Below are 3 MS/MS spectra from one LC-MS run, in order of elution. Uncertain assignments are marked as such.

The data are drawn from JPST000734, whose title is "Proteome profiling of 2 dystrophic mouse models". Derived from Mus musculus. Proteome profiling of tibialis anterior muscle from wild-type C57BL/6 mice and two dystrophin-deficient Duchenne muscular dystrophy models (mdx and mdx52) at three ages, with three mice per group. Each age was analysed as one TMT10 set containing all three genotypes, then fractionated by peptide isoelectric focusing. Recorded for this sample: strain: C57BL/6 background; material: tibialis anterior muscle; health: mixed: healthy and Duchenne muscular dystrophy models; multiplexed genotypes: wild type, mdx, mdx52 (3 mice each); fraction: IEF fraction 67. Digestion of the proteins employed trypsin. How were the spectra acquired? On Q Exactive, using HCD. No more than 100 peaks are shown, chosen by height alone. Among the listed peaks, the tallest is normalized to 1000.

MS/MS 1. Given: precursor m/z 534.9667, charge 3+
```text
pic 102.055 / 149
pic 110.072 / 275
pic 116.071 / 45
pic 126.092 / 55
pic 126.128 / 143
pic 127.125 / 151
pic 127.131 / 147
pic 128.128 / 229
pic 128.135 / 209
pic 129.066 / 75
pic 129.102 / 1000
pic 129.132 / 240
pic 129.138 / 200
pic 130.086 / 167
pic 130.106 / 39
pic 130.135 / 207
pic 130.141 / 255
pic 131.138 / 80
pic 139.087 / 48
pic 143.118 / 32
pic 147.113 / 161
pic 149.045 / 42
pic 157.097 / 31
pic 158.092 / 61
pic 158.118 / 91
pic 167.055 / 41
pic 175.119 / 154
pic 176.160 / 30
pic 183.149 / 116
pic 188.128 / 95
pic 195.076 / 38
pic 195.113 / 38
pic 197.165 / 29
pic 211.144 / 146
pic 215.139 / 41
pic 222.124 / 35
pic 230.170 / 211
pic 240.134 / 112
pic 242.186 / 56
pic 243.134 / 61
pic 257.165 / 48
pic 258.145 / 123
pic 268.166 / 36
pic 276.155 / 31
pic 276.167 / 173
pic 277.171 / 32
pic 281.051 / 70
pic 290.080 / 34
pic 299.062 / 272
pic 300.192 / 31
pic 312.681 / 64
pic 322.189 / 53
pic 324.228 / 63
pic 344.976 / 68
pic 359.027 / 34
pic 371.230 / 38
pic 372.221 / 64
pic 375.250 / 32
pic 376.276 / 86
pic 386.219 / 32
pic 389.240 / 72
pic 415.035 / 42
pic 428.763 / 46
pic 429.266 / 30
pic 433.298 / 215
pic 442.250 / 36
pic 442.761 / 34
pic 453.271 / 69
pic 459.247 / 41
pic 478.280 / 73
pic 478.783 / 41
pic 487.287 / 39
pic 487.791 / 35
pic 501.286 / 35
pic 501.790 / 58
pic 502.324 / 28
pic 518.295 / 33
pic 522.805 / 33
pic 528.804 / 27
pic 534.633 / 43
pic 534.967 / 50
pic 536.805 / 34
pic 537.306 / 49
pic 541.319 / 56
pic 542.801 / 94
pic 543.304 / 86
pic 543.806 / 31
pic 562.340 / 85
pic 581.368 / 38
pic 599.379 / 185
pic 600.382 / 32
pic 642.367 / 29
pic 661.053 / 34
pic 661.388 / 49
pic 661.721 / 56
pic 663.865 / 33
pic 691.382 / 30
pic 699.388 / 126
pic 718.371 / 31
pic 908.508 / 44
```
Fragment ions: 130.141 [reporter] | 129.132 [reporter] | 128.128 [reporter] | 230.170 [intact tag] | 128.135 [reporter] | 130.135 [reporter] | 129.138 [reporter] | 276.167 [y2+] | 175.119 [y1+] | 127.125 [reporter] | 102.055 [immonium E] | 127.131 [reporter] | 126.128 [reporter] | 542.801 [b7++] | 543.304 [b7++ 13C] | 131.138 [reporter] | 478.280 [b6++] | 158.092 [y1-NH3+] | 322.189 [b3++] | 534.967 [parent+++ 13C] | 534.633 [parent+++] | 478.783 [b6++ 13C] | 442.761 [b5++] | 518.295 [y4+] | 663.865 [b9++] | 386.219 [b4++] | 277.171 [y2+ 13C] | 543.806 [b7++ 13C2] | 718.371 [y6+]
Leading candidate: (tmt)-REQQLAEIETR at M+1
Certainty: 99%
Mods: a TMT 6/10/11-plex tag on the N-terminus; Theoretical neutral mass: 1600.8736 Da; Share of listed intensity explained: 37%; Protein match: BOS complex subunit NOMO1 (Nomo1, Q6GQT9); Residues whose order the peaks leave open: R1-Q3, I8-E9

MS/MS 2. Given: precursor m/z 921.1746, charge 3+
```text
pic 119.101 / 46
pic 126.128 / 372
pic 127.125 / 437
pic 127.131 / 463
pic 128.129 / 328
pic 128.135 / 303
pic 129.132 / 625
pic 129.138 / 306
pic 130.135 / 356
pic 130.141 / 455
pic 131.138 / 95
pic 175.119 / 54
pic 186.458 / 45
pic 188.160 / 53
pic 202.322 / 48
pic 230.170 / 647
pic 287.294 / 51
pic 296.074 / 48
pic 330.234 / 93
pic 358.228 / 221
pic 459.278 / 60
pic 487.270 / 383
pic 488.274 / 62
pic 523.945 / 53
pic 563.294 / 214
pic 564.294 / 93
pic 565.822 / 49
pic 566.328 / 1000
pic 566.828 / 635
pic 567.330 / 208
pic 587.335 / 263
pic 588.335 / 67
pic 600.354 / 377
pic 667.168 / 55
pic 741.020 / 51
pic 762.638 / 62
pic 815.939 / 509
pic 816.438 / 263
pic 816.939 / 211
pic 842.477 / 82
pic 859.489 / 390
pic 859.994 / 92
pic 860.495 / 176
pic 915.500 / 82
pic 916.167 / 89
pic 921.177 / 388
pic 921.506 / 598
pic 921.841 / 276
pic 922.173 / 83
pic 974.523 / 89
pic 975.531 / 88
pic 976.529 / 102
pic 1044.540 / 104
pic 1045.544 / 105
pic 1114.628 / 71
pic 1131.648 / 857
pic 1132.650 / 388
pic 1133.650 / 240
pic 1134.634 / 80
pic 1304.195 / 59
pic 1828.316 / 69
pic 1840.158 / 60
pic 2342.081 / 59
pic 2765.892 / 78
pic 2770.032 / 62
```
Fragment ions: 566.328 [y8++] | 1131.648 [y8+] | 230.170 [intact tag] | 566.828 [y8++ 13C] | 129.132 [reporter] | 921.506 [parent+++ 13C] | 815.939 [b11++] | 127.131 [reporter] | 130.141 [reporter] | 127.125 [reporter] | 859.489 [y12++] | 921.177 [parent+++] | 1132.650 [y8+ 13C] | 487.270 [b2+] | 600.354 [b3+] | 126.128 [reporter] | 130.135 [reporter] | 128.129 [reporter] | 129.138 [reporter] | 128.135 [reporter] | 921.841 [parent+++ 13C2] | 587.335 [internal DGK(tmt)G] | 816.438 [b11++ 13C] | 1133.650 [y8+ 13C2] | 358.228 [b1+] | 563.294 [y5+] | 816.939 [b11++ 13C2] | 567.330 [y8++ 13C2] | 860.495 [y12++ 13C2] | 1045.544 [b7+ 13C] | 1044.540 [b7+] | 131.138 [reporter] | 564.294 [y5+ 13C] | 330.234 [a1+] | 859.994 [y12++ 13C] | 922.173 [parent+++ 13C3] | 915.500 [parent-NH3+++] | 842.477 [b5+] | 1114.628 [y8-NH3+] | 588.335 [internal DGK(tmt)G 13C] | 488.274 [b2+ 13C] | 459.278 [a2+] | 175.119 [y1+]
Leading candidate: (tmt)-QEILESDGK(tmt)GDPNK(tmt)PSGFR
Certainty: 90%
Mods: a TMT 6/10/11-plex tag on the N-terminus, a TMT 6/10/11-plex tag on K9 and a TMT 6/10/11-plex tag on K14; Theoretical neutral mass: 2760.5015 Da; Share of listed intensity explained: 90%; Protein match: PDZ and LIM domain protein 1 (Pdlim1, O70400); Cleavage: one end was not made by the enzyme; Residues whose order the peaks leave open: L4-E5, S6-D7, G8-D11, P12-K14, P15-F18

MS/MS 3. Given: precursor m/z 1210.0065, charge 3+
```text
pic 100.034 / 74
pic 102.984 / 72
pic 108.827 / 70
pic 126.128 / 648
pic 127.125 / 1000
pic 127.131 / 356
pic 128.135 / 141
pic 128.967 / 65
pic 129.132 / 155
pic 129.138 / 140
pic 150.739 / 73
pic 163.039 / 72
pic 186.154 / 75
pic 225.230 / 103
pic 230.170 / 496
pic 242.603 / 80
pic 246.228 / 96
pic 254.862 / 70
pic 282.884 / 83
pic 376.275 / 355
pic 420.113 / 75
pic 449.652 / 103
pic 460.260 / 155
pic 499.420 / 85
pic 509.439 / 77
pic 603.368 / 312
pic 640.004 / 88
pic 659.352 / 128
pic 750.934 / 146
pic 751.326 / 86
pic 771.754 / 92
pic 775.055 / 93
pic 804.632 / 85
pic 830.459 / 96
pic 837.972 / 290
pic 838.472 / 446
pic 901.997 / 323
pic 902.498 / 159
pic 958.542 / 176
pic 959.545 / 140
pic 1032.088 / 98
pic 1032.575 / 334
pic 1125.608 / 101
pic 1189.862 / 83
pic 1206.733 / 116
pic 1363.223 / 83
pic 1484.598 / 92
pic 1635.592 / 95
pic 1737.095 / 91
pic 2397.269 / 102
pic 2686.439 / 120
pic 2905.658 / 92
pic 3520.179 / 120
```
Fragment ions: 127.125 [reporter] | 126.128 [reporter] | 230.170 [intact tag] | 838.472 [b12++ 13C] | 127.131 [reporter] | 376.275 [y1+] | 1032.575 [y21+++] | 901.997 [b13++] | 603.368 [y6++] | 837.972 [b12++] | 958.542 [b14++] | 902.498 [b13++ 13C] | 129.132 [reporter] | 460.260 [b2+] | 128.135 [reporter] | 129.138 [reporter] | 659.352 [b5+] | 830.459 [internal PPK(tmt)YD]
Leading candidate: (tmt)-TEAGATLTVK(tmt)EDQIFPM(ox)NPPK(tmt)YDK(tmt) at M+2
Certainty: 75%
Alternatives: (tmt)-TEAGATLTVK(tmt)EDQIFP(ox)MNPPK(tmt)YDK(tmt) at M+2 (10%)
Protein match: Myosin-2 (Myh2, G3UW82)